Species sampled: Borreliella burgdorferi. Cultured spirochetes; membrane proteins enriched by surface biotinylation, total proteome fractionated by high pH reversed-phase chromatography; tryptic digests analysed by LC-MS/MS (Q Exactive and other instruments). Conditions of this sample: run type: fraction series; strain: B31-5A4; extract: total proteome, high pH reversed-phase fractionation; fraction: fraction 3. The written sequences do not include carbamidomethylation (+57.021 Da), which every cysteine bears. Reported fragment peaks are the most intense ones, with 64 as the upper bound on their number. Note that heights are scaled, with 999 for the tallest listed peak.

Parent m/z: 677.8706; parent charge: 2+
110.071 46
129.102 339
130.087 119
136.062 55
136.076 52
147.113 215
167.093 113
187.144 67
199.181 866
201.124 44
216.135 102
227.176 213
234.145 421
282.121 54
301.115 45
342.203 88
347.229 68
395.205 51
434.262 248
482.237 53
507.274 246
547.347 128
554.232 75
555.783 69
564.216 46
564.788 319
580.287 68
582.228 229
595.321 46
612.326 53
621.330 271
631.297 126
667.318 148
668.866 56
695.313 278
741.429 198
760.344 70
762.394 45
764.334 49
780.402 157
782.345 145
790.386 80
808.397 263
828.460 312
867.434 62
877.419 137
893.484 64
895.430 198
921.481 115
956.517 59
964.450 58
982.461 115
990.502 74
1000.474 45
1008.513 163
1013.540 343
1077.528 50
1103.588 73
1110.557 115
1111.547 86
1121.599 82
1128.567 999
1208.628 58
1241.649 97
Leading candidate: [Acetyl]-TKEMLYSILSK, near certain
Monoisotopic mass: 1353.7214 Da; Backbone bonds with an ion: 5 of 10; Neutral mass: 1353.727 Da; Order taken from the database: T1-Y6
Assigned peaks:
- y_1-18, 129.102
- y_1-17, 130.087
- imm(Y), 136.076
- y_1, 147.113
- y_2-18, 216.135
- y_2, 234.145
- y_3, 347.229
- y_5, 547.347
- prec-18^2, 668.866
- a_6, 780.402
- b_6-18, 790.386
- b_6, 808.397
- a_7, 867.434
- b_7-18, 877.419
- b_7, 895.430
- b_8-18, 990.502
- b_8, 1008.513
- b_9-18, 1103.588
- b_9, 1121.599
- b_10, 1208.628